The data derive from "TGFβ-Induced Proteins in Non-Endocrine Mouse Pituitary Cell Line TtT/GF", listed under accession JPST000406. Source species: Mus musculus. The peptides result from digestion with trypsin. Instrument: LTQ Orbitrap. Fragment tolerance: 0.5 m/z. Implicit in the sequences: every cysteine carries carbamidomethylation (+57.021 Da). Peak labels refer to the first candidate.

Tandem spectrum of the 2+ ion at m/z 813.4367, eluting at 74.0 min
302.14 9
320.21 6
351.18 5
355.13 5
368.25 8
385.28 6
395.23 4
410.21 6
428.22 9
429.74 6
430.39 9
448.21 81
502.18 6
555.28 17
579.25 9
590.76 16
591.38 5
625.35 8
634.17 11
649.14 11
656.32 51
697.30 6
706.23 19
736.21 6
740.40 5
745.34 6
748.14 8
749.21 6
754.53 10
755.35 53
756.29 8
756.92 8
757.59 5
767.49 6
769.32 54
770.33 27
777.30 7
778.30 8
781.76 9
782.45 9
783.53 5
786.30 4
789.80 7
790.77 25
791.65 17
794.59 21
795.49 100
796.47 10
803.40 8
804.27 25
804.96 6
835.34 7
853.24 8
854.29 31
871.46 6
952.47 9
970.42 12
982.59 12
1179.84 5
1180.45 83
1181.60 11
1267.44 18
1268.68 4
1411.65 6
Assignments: 395.23 y3 +LTR(+6.02), 555.28 y4 +C, 656.32 y5 +T, 755.35 y6 +V, 854.29 y7 +V, 982.59 y8 +Q, 1180.45 y10 +PT, 590.76 y10 2+, 1267.44 y11 +S, 634.17 y11 2+, 1411.65 y13 +GS, 706.23 y13 2+, 756.92 y14 2+ +T, 871.46 b9, 970.42 b10 +V, 625.35 y11-H2O 2+, 697.30 y13-H2O 2+, 428.22 b5-H2O, 853.24 b9-H2O, 952.47 b10-H2O, 804.27 p-H2O 2+, 756.29 y6 iso1, 1181.60 y10 iso1
Proposed sequence: LTGSSPTQVVTCLTR(+6.02), near certain, 99%
Precursor mass error: +2.4 ppm; Explained intensity: 44%; Backbone bonds with an ion: 10 of 14; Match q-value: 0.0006; Species: Mus musculus; Measured neutral mass: 1624.859 Da